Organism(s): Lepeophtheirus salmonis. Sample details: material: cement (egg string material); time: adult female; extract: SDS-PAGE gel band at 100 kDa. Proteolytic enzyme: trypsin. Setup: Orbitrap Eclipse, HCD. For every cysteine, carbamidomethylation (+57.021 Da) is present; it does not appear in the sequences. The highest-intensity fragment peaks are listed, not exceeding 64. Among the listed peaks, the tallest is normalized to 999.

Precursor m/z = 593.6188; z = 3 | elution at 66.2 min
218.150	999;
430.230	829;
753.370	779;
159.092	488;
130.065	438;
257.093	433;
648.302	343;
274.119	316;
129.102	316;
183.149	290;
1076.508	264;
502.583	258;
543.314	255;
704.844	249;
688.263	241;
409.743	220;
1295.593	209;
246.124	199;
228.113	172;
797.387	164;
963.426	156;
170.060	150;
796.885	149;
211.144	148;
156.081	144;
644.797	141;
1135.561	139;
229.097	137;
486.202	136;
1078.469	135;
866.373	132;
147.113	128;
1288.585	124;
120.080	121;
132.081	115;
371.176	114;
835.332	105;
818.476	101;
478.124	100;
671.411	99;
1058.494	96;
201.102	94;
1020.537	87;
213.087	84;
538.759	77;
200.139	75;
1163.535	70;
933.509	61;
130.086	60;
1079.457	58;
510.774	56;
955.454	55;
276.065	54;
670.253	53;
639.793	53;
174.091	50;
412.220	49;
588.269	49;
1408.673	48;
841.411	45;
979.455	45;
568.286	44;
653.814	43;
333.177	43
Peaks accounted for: y1 (147.113), y2 (218.150), y3 (333.177), y4 (430.230), y5 (543.314), y6 (671.411), y7 (818.476), y7++ (409.743), y8 (933.509), y9 (1020.537), y9++ (510.774), y10 (1135.561), y10++ (568.286), y11 (1295.593), y11++ (648.302), y12 (1408.673), y12++ (704.844), y13++ (753.370), y13+++ (502.583), y14++ (796.885), b2 (274.119), b3 (371.176), y1-H2O (129.102), y1-NH3 (130.086), y2-H2O (200.139), y4-H2O (412.220), y11-NH3++ (639.793), a2 (246.124), int(PL-CO) (183.149), int(PL) (211.144), int(PD) (213.087), int(CD) (276.065), int(CDSD) (478.124), int(PLCD) (486.202), int(PLCDSD) (688.263), imm F (120.080), imm W (159.092), y14++ isotope (797.387)
Putative peptide: WSPLCDSDFKIPDAK
Match confidence: 99%
Modified residues: only the fixed ones
Explained intensity: 71%
Bonds covered: 14 of 14
Precursor neutral mass: 1777.835 Da
Order not shown by the fragments: none